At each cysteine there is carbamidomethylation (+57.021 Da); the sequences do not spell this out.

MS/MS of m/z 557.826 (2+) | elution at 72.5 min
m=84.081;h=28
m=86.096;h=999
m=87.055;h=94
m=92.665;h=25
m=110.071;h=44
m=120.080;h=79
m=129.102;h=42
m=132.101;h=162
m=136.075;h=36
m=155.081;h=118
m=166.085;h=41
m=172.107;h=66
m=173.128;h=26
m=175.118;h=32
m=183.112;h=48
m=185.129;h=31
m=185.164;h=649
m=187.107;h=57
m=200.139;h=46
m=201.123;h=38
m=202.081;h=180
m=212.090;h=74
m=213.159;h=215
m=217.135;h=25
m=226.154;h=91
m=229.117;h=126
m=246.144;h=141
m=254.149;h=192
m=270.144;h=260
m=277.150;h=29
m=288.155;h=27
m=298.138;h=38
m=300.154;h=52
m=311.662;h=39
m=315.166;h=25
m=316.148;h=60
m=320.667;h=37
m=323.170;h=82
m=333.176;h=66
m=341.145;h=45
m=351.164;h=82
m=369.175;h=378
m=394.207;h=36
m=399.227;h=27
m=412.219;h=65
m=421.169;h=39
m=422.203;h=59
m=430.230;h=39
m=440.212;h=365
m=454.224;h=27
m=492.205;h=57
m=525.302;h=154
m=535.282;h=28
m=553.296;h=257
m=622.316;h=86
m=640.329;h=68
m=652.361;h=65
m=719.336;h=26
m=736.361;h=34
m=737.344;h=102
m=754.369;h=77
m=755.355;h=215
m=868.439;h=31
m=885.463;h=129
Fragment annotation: no assignments
Putative IDs: unassigned
Measured neutral mass: 1113.637 Da

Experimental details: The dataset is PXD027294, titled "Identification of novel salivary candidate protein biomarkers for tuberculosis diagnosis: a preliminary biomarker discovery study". Species: Homo sapiens. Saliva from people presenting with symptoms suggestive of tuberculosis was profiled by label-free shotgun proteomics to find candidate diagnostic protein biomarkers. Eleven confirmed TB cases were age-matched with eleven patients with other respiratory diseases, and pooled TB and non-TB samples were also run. Sample conditions: material: saliva. Proteolytic enzyme: trypsin. Fragmentation by HCD; spectra measured on Q Exactive.